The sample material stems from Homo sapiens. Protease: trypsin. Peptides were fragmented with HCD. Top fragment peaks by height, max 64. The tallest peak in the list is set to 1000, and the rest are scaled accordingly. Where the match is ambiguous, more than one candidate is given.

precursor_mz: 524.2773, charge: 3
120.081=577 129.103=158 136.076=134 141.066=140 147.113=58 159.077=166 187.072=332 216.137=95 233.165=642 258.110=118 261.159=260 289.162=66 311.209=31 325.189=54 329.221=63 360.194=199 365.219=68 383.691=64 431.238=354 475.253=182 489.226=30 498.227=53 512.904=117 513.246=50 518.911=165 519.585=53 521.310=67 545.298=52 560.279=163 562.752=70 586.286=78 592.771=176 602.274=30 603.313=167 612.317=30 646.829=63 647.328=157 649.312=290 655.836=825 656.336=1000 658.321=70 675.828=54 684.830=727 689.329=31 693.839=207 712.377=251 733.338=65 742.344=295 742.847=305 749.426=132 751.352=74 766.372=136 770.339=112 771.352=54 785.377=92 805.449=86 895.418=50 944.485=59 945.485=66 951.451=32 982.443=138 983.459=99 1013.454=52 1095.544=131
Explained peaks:
| m/z | ion |
|---|---|
| 147.113 | y1 +K |
| 475.253 | y4 +DVN |
| 603.313 | y5 +Q |
| 766.372 | y6 +Y |
| 383.691 | y6++ |
| 895.418 | y7 +E |
| 982.443 | y8 +S |
| 1095.544 | y9 +L |
| 612.317 | y10++ +K |
| 712.377 | y12++ +LS |
| 261.159 | b2 +FL |
| 805.449 | b7 |
| 655.836 | b11++ |
| 129.103 | y1-H2O |
| 586.286 | y5-NH3 |
| 646.829 | b11-H2O++ |
| 647.328 | b11-NH3++ |
| 233.165 | a2 |
| 311.209 | internal-LSK-H2O |
| 329.221 | internal-LSK |
| 120.081 | Imm-F |
| 136.076 | Imm-Y |
| 656.336 | b11++ M+1 |
Suggested sequence: FLSKLSEYQDVNK
Confidence: confident
Could also be: none in contention
Mods: none
Elemental formula: C71H111N17O23
Precursor error: +3.9 ppm
Protein match: Rho GTPase-activating protein 44 (ARHGAP44, Q17R89)
Protein positions: 384-396
Species: Homo sapiens